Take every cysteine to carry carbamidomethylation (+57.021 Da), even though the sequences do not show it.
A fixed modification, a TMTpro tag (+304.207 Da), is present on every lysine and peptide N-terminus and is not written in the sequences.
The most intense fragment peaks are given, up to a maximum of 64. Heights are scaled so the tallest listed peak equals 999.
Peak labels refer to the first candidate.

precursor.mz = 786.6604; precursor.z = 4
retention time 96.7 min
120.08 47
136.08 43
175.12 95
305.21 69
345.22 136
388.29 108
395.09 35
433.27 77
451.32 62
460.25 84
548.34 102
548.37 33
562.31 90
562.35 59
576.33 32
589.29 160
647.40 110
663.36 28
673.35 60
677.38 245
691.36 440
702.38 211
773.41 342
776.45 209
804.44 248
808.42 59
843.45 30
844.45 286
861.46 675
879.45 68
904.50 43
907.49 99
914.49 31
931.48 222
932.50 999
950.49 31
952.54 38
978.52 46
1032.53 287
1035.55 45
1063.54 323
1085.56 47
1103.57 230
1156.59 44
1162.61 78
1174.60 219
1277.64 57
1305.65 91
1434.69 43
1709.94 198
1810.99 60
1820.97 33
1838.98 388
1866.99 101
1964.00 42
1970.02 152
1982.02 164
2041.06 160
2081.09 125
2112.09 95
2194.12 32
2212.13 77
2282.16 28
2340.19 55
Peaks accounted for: y1 = 175.12 | cleaved tag = 305.21 | y3 = 345.22 | b1 = 433.27 | y4 = 460.25 | int. DK = 548.34 | b2 = 562.31 | int. KE = 562.35 | y5 = 589.29 | int. VDK = 647.40 | a3 = 663.36 | b3-H2O = 673.35 | int. DKE = 677.38 | b3 = 691.36 | y6 = 702.38 | y7 = 773.41 | a4 = 776.45 | b4 = 804.44 | int. DKEM = 808.42 | b5-H2O = 843.45 | y8 = 844.45 | b5 = 861.46 | a6 = 904.50 | b6-H2O = 914.49 | y9 = 931.48 | b6 = 932.50 | y10 = 1032.53 | a7 = 1035.55 | b7 = 1063.54 | y11-H2O = 1085.56 | y11 = 1103.57 | y12-H2O = 1156.59 | b8 = 1162.61 | y12 = 1174.60 | b9 = 1277.64 | y13 = 1305.65 | y14 = 1434.69 | b10 = 1709.94 | a11 = 1810.99 | b11-H2O = 1820.97 | b11 = 1838.98 | y15 = 1866.99 | y16-H2O = 1964.00 | b12 = 1970.02 | y16 = 1982.02 | b13 = 2041.06 | y17 = 2081.09 | b14 = 2112.09 | y18-H2O = 2194.12 | y18 = 2212.13 | b16-H2O = 2282.16 | y20 = 2340.19
Sequence: QEELGAMVDKEMAATSAAIEDAVR
Posterior probability: 99%
Precursor mass error: -0.3 ppm | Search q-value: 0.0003 | Order not shown by the fragments: A22-V23

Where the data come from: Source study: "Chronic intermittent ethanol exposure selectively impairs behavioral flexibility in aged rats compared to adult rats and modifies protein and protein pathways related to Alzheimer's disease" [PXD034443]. In terms of species, the sample is from Rattus norvegicus. Sample conditions: material: hippocampus; time: aged (70 weeks old at start); tmt mix: ethanol gavage and water gavage rats; fraction: 18. Proteins were subjected to digestion with trypsin. Mass spectrometer used: Q Exactive HF.